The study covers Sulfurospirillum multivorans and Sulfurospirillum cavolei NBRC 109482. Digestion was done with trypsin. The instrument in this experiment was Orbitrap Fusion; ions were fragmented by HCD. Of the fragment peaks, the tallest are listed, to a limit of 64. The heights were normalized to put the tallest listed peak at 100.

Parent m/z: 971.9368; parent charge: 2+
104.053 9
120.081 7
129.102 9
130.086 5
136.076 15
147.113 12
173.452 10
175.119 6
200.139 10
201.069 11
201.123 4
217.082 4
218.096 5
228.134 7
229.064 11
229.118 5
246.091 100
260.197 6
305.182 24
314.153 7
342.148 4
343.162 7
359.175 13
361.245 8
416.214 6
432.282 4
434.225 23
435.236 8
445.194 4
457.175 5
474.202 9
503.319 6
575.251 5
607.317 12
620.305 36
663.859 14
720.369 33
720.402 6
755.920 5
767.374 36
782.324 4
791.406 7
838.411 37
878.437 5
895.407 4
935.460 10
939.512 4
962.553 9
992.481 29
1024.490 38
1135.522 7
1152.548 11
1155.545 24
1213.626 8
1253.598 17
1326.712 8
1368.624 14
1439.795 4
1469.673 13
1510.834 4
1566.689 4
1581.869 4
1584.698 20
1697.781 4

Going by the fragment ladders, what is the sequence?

The precursor sits at m/z 971.9368 with charge 2+, so the neutral mass is 1941.859 Da.

Here is the y series, read from the C-terminus and starting from water plus a proton (19.018):
y1 147.113: +128.095 = K
y3 305.182: +158.069 = a gap (could be A + S, or G + T, in either order)
y4 434.225: +129.043 = E
y5 620.305: +186.080 = W
y6 767.374: +147.069 = F
y7 838.411: +71.037 = A
y8 1024.490: +186.079 = W
y9 1152.548: +128.058 = Q
y10 1253.598: +101.050 = T
y11 1368.624: +115.026 = D
y12 1469.673: +101.049 = T
y13 1584.698: +115.025 = D
y14 1697.781: +113.083 = L/I
Spacing between the final y ion and MH+: 245.09 = a gap (could be M + N, in either order)

We read the b series from the N-terminus, starting from a proton (1.007):
b2 246.091: +245.084 = a gap (could be M + N, in either order)
b3 359.175: +113.084 = L/I
b4 474.202: +115.027 = D
b5 575.251: +101.049 = T

The steps fix <245.084>LDTDTQWAFWE<158.069>K, where a mass stands for residues that they leave open. Mass does not tell L from I, so L stands for either.

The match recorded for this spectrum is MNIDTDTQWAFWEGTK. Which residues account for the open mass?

The gap of 245.084 is MN, calculated 245.083.
The gap of 158.069 is GT, calculated 158.069.
Calculated mass 1941.857 Da; observed 1941.859 Da.

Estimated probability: 99%
Peak assignments: 147.113 (y1) | 305.182 (y3) | 434.225 (y4) | 620.305 (y5) | 767.374 (y6) | 838.411 (y7) | 1024.490 (y8) | 1152.548 (y9) | 1253.598 (y10) | 1368.624 (y11) | 1469.673 (y12) | 1584.698 (y13) | 1697.781 (y14) | 246.091 (b2) | 359.175 (b3) | 474.202 (b4) | 575.251 (b5) | 129.102 (y1-H2O) | 130.086 (y1-NH3) | 416.214 (y4-H2O) | 1135.522 (y9-NH3) | 1566.689 (y13-H2O) | 229.064 (b2-NH3) | 342.148 (b3-NH3) | 457.175 (b4-NH3) | 218.096 (a2) | 200.139 (internal-NI-CO) | 201.123 (internal-ID-CO) | 217.082 (internal-DT) | 228.134 (internal-NI) | 229.118 (internal-ID) | 343.162 (internal-NID) | 445.194 (internal-IDTD) | 104.053 (immonium M) | 120.081 (immonium F)
Probable co-eluting peptide: LFGDSMMIANATGC[Carbamidomethyl]SSIYGGSAPSTPYR, 3+, precursor 971.11. Ions: 175.119 (y1) | 435.236 (y3) | 720.369 (y6) | 782.324 (b7) | 791.406 (y7) | 878.437 (y8) | 895.407 (b8) | 935.460 (y9) | 992.481 (y10) | 1155.545 (y11)